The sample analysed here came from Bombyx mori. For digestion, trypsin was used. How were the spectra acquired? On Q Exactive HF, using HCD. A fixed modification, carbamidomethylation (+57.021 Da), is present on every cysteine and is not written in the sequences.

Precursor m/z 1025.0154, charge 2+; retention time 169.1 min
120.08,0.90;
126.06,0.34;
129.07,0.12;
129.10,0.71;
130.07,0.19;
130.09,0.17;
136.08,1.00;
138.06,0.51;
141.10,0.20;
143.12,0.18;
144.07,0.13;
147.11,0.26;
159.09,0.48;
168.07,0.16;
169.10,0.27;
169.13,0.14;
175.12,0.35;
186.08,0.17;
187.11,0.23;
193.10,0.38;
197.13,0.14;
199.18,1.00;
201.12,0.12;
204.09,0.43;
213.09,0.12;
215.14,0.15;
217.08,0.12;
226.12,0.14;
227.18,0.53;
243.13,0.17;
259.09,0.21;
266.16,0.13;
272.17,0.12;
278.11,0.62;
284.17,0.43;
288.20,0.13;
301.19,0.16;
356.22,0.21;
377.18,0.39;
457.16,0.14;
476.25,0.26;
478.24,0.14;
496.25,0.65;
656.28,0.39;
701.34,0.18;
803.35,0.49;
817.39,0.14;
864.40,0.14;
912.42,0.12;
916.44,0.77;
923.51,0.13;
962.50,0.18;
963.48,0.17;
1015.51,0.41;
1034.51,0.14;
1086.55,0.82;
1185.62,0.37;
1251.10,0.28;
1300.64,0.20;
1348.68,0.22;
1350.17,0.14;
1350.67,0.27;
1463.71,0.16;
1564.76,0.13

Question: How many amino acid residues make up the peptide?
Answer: 17 residues in total.

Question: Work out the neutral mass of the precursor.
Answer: A neutral mass of 2048.016 Da follows from (m/z − 1.00728) × 2.

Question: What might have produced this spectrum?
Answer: IIEETDYVAVLFCPDHK
Conf.: confident, 99%

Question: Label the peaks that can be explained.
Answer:
147.11 y1
284.17 y2
496.25 y4
656.28 y5
803.35 y6
916.44 y7
1015.51 y8
1086.55 y9
1185.62 y10
1348.68 y11
1463.71 y12
1564.76 y13
227.18 b2
356.22 b3
701.34 b6
864.40 b7
1034.51 b9
129.10 y1-H2O
130.09 y1-NH3
266.16 y2-H2O
478.24 y4-H2O
199.18 a2
213.09 PD internal
215.14 IE-CO internal
217.08 TD internal
243.13 IE internal
259.09 EE internal
120.08 F immonium
136.08 Y immonium

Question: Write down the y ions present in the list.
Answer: y1, y2, y4, y5, y6, y7, y8, y9, y10, y11, y12 and y13.

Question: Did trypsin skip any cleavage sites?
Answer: None present.